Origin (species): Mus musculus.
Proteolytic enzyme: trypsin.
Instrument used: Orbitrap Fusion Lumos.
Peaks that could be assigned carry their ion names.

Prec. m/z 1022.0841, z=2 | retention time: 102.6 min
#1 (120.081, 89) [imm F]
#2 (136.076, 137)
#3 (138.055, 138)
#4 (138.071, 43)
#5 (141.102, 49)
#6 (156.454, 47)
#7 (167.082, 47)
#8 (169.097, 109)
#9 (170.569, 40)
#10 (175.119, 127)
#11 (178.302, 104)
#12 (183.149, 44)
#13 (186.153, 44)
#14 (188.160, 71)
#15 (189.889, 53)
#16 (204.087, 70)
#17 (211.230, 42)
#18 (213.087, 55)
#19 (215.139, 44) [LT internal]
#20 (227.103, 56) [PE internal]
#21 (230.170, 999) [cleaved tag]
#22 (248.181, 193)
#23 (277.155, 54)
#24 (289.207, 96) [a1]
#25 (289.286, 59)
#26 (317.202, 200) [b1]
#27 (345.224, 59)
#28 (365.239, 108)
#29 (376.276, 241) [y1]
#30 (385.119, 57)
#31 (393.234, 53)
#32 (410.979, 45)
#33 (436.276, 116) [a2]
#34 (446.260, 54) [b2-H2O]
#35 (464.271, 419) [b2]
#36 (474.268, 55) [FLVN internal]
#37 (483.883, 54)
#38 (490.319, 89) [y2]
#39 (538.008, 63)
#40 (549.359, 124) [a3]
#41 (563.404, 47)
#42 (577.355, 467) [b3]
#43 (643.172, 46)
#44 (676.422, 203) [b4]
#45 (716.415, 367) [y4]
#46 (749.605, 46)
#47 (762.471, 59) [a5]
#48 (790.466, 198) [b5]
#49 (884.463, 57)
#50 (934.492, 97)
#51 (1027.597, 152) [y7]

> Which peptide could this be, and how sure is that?
1) (tmt)-SFLVNPEPLTPENK(tmt) 0.99

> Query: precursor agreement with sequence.
Theoretical m/z 1022.0800; mass error +4.0 ppm.

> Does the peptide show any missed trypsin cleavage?
Missed cleavages: none.

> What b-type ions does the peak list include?
b1, b2, b3, b4 and b5.

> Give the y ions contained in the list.
y1, y2, y4 and y7.